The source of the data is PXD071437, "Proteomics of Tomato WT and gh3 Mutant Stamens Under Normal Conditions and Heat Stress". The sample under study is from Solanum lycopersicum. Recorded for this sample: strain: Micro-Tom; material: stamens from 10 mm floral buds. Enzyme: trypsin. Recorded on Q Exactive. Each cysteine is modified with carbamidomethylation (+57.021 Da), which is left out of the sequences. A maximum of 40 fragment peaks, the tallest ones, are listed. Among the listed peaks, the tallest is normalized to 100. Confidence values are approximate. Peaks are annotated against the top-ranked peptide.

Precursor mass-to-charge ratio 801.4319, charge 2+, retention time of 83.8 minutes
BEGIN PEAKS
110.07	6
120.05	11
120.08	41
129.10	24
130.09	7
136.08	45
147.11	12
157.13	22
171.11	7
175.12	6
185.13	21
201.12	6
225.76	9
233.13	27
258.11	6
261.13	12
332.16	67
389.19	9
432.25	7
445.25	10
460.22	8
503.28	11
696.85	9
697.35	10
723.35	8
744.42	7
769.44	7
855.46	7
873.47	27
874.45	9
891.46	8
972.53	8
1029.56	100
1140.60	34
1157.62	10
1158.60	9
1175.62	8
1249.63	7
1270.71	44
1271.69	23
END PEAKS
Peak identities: {"147.11": "y1", "432.25": "y4", "503.28": "y5", "744.42": "y7", "873.47": "y8", "972.53": "y9", "1029.56": "y10", "1157.62": "y11", "1270.71": "y12", "185.13": "b2", "332.16": "b3", "445.25": "b4", "129.10": "y1-H2O", "130.09": "y1-NH3", "855.46": "y8-H2O", "1140.60": "y11-NH3", "157.13": "a2", "171.11": "internal-AV", "233.13": "internal-LM(ox)-CO", "258.11": "internal-EQ", "261.13": "internal-LM(ox)", "389.19": "internal-M(ox)LQ"}
Best candidate: ALM(ox)LQGVEQLADAVK, confident
Modifications: oxidation on M3
Theoretical neutral mass: 1600.8494 Da
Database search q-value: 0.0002
Protein: Chaperonin CPN60-2, mitochondrial (LOC101250927, A0A3Q7I956)
Location: 45-59
Organism: Solanum lycopersicum
Neutral mass: 1600.849 Da